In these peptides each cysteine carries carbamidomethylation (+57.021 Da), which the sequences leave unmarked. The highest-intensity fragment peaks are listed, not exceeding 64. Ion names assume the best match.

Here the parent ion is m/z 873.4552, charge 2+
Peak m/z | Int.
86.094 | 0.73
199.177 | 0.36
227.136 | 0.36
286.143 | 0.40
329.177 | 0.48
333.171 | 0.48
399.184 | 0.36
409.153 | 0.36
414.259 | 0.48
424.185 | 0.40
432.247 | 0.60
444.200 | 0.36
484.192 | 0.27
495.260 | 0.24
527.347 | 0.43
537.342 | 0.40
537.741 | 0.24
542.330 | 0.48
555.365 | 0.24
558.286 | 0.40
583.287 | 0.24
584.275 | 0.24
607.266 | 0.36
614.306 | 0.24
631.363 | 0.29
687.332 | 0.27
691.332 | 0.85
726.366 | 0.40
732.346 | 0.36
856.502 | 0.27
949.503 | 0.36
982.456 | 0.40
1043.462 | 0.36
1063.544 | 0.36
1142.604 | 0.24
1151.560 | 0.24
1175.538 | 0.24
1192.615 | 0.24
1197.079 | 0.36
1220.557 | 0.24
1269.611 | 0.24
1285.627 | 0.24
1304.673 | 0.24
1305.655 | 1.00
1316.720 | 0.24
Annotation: 86.094 = L/I immonium, 329.177 = b4, 333.171 = y3, 432.247 = y4, 444.200 = LQDS internal, 537.342 = b6-H2O, 691.332 = y6, 1304.673 = y12
Candidate peptides:
1. TGLGLLQDSGLCVVADK, 90%
Mass error: -4.1 ppm
Explained intensity: 25%
Protein: DNA-directed RNA polymerase I subunit RPA2 (POLR1B, Q9H9Y6)
Residues: 443-459
Order taken from the database: T1-G4, L6-L11, C12-V13, A15-K17

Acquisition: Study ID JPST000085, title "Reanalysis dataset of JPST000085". The sample was obtained from Homo sapiens. iPSC (585A1) protein digest analysed without prefractionation on a 2-m monolithic silica C18 capillary column, TripleTOF 5600; searched with ProteinPilot, X!Tandem and Comet against UniProt/Swiss-Prot human, 1% FDR. Experimental condition: strain: 585A1 induced pluripotent stem cell line; material: cells. The digestion used trypsin. The data come from TripleTOF 5600.